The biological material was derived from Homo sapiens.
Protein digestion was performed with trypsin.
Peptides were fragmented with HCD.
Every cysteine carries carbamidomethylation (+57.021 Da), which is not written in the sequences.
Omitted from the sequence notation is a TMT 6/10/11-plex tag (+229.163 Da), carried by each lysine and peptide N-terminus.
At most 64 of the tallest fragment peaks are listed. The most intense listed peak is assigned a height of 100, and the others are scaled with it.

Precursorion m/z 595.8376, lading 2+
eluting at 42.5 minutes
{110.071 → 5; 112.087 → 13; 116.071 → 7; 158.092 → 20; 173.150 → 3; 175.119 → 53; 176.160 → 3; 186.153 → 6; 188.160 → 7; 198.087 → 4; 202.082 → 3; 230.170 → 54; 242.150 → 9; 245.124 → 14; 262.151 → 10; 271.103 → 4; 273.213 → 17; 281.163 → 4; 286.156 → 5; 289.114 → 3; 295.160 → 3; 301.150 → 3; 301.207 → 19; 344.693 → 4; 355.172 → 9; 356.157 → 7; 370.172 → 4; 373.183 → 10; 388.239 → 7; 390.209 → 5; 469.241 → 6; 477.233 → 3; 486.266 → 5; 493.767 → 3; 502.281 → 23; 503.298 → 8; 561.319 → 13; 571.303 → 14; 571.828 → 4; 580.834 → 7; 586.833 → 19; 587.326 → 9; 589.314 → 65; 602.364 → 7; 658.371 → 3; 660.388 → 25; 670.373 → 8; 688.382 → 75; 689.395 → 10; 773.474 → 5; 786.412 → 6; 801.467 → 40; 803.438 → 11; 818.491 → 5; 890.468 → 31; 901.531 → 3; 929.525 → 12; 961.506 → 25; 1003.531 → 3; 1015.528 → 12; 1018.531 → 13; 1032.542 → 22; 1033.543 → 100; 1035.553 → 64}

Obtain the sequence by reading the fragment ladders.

For the precursor at m/z 595.8376 in charge state 2+, the neutral mass is 1189.661 Da.

Here is the y series, read from the C-terminus and starting from water plus a proton (19.018):
y1 175.119: +156.101 = R
y2 262.151: +87.032 = S
y3 390.209: +128.058 = Q
y4 503.298: +113.089 = L/I
y5 602.364: +99.066 = V
y6 689.395: +87.031 = S
y7 803.438: +114.043 = N
y8 890.468: +87.030 = S
Spacing between the final y ion and MH+: 300.20 = A with the terminal +229.16

b series, reading in from the N-terminus, initial value a proton (1.007):
b1 301.207: +300.200 = A with the terminal +229.16
b2 388.239: +87.032 = S
b3 502.281: +114.042 = N
b4 589.314: +87.033 = S
b5 688.382: +99.068 = V
b6 801.467: +113.085 = L/I
b7 929.525: +128.058 = Q
Beyond the last b ion, up to the whole peptide (MH+, less water): 243.13 = a gap, perhaps R + S

The matched sequence, ASNSVLQSR, has a theoretical mass of 1189.662 Da. The mass differences alone cannot distinguish L from I.

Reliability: 99%
Matched peaks: imm(R-NH3) at 112.09; y1-NH3 at 158.09; y1 at 175.12; int(SN) at 202.08; intact tag at 230.17; int(LQ) at 242.15; y2-NH3 at 245.12; y2 at 262.15; int(SNS-H2O) at 271.10; a1 at 273.21; int(SNS) at 289.11; int(NSV) at 301.15; b1 at 301.21; y3-NH3 at 373.18; b2 at 388.24; y3 at 390.21; y4-NH3 at 486.27; b3 at 502.28; y4 at 503.30; a4 at 561.32; b4-H2O at 571.30; precursor-H2O²⁺ at 586.83; precursor-NH3²⁺ at 587.33; b4 at 589.31; y5 at 602.36; a5 at 660.39; b5-H2O at 670.37; b5 at 688.38; y6 at 689.40; a6 at 773.47; y7-NH3 at 786.41; b6 at 801.47; y7 at 803.44; y8 at 890.47; a7 at 901.53; b7 at 929.53